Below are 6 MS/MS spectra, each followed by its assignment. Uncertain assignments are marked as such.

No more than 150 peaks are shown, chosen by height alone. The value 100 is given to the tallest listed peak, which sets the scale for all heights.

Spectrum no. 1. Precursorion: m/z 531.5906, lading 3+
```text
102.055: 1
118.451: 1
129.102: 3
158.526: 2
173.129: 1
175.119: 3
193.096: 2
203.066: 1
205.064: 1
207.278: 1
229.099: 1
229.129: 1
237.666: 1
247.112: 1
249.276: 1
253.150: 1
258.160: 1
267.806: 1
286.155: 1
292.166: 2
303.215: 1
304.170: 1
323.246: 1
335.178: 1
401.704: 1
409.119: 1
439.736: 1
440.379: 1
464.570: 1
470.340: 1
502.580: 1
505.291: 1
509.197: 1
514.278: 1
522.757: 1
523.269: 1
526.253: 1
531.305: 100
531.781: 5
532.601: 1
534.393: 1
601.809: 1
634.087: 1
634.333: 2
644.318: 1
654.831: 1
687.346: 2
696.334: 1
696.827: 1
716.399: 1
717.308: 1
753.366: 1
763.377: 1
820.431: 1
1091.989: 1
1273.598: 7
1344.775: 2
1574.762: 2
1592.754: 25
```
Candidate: SDTSS[Dehydrated]KEIEEAMKR [low]; else SDTSSKE[Dehydrated]IEEAMKR [very low]
Localization is not certain.
Labelled peaks for the first candidate:
102.055 imm. E
175.119 y1
203.066 b2
253.150 y4²⁺
303.215 y2
502.580 y13³⁺
505.291 y4
601.809 y10²⁺
634.333 y5
687.346 y12-NH3²⁺
717.308 b7
753.366 y13²⁺
763.377 y6
1592.754 p

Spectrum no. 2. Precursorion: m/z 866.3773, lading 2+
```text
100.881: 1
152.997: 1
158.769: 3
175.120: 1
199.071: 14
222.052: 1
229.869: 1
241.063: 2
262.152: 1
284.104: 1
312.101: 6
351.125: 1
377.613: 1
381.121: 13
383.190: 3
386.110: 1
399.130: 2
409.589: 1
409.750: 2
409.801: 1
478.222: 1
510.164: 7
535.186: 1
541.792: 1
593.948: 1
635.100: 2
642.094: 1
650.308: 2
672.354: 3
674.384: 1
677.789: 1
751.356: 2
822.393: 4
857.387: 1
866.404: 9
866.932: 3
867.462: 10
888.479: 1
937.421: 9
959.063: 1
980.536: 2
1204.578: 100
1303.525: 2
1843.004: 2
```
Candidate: C[Pyro-carbamidomethyl]PASEPGLDATTASESR [moderate]
Labelled peaks:
175.120 y1
241.063 b2
262.152 y2
284.104 a3
312.101 b3
381.121 b4-H2O
383.190 internal PGLD
399.130 b4
478.222 y4
510.164 b5-H2O
650.308 y6
751.356 y7
822.393 y8
937.421 y9
1204.578 y12

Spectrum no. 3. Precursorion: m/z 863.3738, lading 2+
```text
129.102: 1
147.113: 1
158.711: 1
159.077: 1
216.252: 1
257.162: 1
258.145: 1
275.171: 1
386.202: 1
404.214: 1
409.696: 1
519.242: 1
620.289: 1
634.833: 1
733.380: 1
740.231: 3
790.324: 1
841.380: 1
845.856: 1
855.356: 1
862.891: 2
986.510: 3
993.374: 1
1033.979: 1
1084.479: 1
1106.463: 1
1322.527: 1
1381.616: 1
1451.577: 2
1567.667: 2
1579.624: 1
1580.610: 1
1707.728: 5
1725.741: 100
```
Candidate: SAGEEEDGPVLTDEQK and a sodium ion in place of a proton (+21.982 Da), position not fixed by the fragments [low]
Labelled peaks:
129.102 y1-H2O
147.113 y1
159.077 b2
257.162 y2-H2O
258.145 y2-NH3
275.171 y2
386.202 y3-H2O
404.214 y3
519.242 y4
620.289 y5
740.231 b7
986.510 y9
993.374 b10
1106.463 b11
1322.527 b13
1381.616 y12
1451.577 b14
1567.667 y14
1579.624 b15
1725.741 p

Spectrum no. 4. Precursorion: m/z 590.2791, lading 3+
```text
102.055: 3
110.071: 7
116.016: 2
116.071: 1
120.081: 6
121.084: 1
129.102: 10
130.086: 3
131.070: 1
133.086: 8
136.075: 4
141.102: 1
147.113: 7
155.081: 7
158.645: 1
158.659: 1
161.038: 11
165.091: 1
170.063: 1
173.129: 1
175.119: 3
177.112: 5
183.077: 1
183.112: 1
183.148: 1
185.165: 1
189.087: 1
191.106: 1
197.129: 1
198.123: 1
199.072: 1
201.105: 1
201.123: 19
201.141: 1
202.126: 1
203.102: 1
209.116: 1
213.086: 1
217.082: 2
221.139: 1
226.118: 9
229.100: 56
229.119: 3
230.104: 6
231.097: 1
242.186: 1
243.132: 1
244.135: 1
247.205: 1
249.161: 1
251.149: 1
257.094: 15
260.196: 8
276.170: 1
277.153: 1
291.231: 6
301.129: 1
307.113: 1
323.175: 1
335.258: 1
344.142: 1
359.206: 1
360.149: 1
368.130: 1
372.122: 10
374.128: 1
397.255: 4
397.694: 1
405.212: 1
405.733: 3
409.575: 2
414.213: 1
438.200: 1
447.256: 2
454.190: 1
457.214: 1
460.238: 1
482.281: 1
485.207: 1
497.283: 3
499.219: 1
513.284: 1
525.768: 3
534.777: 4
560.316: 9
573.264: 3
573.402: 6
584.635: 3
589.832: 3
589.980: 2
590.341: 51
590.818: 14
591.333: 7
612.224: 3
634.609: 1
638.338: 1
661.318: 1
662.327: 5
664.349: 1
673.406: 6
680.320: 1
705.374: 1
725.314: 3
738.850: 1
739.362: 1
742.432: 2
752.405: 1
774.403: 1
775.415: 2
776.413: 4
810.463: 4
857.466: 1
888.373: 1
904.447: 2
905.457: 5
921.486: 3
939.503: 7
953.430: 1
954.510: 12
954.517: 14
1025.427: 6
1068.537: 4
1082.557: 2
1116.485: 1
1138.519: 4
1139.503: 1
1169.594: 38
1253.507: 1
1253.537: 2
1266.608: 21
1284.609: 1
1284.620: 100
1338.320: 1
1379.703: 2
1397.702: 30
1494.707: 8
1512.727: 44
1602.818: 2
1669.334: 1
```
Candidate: C[Pyro-carbamidomethyl]IDLDTEEHIYHLK [moderate]
Labelled peaks:
102.055 imm. E
110.071 imm. H
116.016 a1
129.102 y1-H2O
130.086 y1-NH3
136.075 imm. Y
147.113 y1
189.087 internal DT-CO
199.072 internal DT-H2O
201.123 internal ID-CO
202.126 internal ID-CO isotope
203.102 internal TE-CO
213.086 internal TE-H2O
217.082 internal DT
229.100 a2
229.119 internal ID
230.104 a2 isotope
231.097 internal TE
242.186 y2-H2O
249.161 internal IY-CO
251.149 internal HI
257.094 b2
260.196 y2
277.153 internal IY
301.129 internal YH
344.142 internal DLD
372.122 b3
397.255 y3
405.733 y6²⁺
414.213 internal HIY
457.214 a4
485.207 b4
525.768 y8-H2O²⁺
534.777 y8²⁺
560.316 y4
673.406 y5
810.463 y6
921.486 y7-H2O
939.503 y7
1068.537 y8
1169.594 y9
1266.608 y10-H2O
1284.620 y10
1379.703 y11-H2O
1397.702 y11
1494.707 y12-H2O
1512.727 y12

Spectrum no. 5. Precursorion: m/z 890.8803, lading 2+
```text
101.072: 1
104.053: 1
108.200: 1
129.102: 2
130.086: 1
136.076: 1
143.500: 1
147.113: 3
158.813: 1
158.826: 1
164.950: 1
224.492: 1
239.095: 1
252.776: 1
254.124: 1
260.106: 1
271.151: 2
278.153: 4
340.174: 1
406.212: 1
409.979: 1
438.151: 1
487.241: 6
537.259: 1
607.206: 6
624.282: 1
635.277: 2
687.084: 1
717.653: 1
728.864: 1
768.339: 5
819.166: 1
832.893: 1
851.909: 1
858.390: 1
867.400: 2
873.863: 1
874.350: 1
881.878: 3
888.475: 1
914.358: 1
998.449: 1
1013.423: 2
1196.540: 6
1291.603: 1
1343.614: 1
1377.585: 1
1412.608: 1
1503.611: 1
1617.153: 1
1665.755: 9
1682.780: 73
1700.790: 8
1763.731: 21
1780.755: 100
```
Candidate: NRS[Phospho]FPTMVGSSMQMK [high]
Chemical formula: C70H118N21O25PS3
Precursor mass error: -2.6 ppm
Bond coverage: 10 of 14
Source protein: Trafficking kinesin-binding protein 1 (TRAK1, Q9UPV9)
Residues the ladder does not order: N1-R2, P5-T6, G9-S10, S11-M12
Labelled peaks:
101.072 imm. Q
104.053 imm. M
129.102 y1-H2O
130.086 y1-NH3
147.113 y1
254.124 b2-NH3
271.151 b2
278.153 y2
340.174 b3-H3PO4
406.212 y3
438.151 b3
487.241 b4-H3PO4
624.282 y5
768.339 y7
867.400 y8
881.878 p-H2O²⁺
914.358 b7
998.449 y9
1013.423 b8
1196.540 y11
1343.614 y12
1503.611 b13
1780.755 p

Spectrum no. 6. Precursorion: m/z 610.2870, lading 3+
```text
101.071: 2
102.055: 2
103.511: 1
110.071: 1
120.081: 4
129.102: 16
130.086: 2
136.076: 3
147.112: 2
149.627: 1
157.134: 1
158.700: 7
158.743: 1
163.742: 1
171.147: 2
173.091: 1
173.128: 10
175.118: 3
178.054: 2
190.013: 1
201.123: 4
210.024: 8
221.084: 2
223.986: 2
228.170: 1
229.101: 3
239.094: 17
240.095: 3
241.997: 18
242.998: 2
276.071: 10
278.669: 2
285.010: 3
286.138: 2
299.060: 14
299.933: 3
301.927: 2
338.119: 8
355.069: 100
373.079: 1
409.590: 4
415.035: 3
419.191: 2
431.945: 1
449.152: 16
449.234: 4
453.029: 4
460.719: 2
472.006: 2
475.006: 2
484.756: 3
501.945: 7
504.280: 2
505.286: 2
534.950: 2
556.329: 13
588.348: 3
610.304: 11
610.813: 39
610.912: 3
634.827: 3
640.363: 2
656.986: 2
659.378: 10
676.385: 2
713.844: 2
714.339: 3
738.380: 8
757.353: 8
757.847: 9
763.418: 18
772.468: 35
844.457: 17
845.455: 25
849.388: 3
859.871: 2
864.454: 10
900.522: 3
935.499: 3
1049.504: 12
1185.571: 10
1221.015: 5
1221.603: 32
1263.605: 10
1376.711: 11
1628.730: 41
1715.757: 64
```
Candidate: ISDSYVDGSSFDPQRR [very high]
Chemical formula: C77H117N23O29
Precursor mass error: +0.2 ppm
Bond coverage: 8 of 15
Source protein: Serine/arginine repetitive matrix protein 2 (SRRM2, Q9UQ35)
Termini: one end was not made by the enzyme
Residues the ladder does not order: V6-D7, G8-D12, P13-R15
Labelled peaks:
101.071 imm. Q
120.081 imm. F
136.076 imm. Y
173.128 a2
175.118 y1
201.123 b2
278.669 y4²⁺
556.329 y4
713.844 y12²⁺
757.353 y13²⁺
757.847 y13²⁺ isotope
1049.504 y9
1263.605 y11
1628.730 y14
1715.757 y15

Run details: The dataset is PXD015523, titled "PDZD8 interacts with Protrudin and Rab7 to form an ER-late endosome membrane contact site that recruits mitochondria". Sample from Homo sapiens. Proteins were cut into peptides with trypsin. The instrument used was Q Exactive Plus. These are deconvoluted peaks, so an ion of higher charge, the precursor included, can appear at its 1+ m/z.